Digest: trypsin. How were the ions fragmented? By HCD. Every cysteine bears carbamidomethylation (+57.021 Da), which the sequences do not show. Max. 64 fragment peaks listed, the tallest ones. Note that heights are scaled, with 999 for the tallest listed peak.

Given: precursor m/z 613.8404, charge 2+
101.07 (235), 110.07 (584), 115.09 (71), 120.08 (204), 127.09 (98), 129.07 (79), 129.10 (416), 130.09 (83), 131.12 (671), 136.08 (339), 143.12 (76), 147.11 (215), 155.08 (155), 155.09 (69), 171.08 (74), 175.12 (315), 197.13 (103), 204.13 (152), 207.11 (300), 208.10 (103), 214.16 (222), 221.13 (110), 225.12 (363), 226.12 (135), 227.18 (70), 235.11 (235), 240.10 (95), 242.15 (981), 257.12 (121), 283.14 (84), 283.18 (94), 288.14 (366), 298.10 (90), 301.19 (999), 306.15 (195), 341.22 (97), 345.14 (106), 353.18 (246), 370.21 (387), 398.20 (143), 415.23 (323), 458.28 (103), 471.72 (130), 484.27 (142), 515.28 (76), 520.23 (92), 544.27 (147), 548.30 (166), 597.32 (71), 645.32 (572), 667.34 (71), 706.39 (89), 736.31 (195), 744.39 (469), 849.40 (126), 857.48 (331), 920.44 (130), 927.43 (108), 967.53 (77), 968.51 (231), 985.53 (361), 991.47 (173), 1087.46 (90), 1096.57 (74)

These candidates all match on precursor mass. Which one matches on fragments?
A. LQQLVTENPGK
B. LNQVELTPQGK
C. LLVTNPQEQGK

LQQLVTENPGK, candidate A. Matches among the b and y ions: 11 for A, 2 for B and 3 for C.

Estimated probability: 0.99
Identified fragments:
m/z 301.19: y3
m/z 242.15: b2
m/z 645.32: y6
m/z 744.39: y7
m/z 129.10: y1-H2O
m/z 370.21: b3
m/z 225.12: b2-NH3
m/z 985.53: y9
m/z 857.48: y8
m/z 415.23: y4
m/z 353.18: b3-NH3
m/z 101.07: immonium Q
m/z 968.51: y9-NH3
m/z 214.16: a2
m/z 147.11: y1
m/z 548.30: y10-H2O^2+
m/z 155.08: internal PG
m/z 204.13: y2
m/z 544.27: y5
m/z 398.20: y4-NH3
m/z 484.27: y9-H2O^2+
m/z 257.12: internal QQ
m/z 345.14: internal TEN
m/z 127.09: internal PG-CO
m/z 341.22: internal QLV
m/z 283.18: y3-H2O
m/z 130.09: y1-NH3
m/z 967.53: y9-H2O
m/z 1096.57: y10-NH3